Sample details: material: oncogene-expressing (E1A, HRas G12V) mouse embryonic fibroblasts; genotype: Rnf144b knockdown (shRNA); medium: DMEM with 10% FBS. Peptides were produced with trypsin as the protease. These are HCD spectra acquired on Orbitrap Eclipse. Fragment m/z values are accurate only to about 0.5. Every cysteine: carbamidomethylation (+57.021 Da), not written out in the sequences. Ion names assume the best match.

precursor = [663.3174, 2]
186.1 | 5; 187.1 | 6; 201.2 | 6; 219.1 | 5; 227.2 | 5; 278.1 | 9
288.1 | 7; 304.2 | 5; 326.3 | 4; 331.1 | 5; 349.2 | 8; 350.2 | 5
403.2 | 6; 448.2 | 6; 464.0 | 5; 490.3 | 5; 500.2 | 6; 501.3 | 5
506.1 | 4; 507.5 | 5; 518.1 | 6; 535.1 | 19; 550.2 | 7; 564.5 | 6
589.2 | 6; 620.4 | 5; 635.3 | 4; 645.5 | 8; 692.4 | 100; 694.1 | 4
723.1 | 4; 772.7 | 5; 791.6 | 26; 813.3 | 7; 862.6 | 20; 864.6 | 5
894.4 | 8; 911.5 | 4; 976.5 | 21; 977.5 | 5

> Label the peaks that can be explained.
448.2 (y3), 692.4 (y5), 791.6 (y6), 862.6 (y7), 976.5 (y8), 187.1 (b2), 350.2 (b3), 535.1 (b5), 977.5 (y8 M+1)

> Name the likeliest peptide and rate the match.
DAYNAVPFSWR
Conf.: 0.99

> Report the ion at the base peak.
You are looking at y5 at m/z 692.4, which corresponds to the last 5 residues (PFSWR), charge 1+.

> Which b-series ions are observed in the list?
b2, b3 and b5.

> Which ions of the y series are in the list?
y3, y5, y6, y7 and y8.

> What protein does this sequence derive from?
E3 ubiquitin-protein ligase RNF213 (Rnf213, E9Q555), residues 3650 to 3660.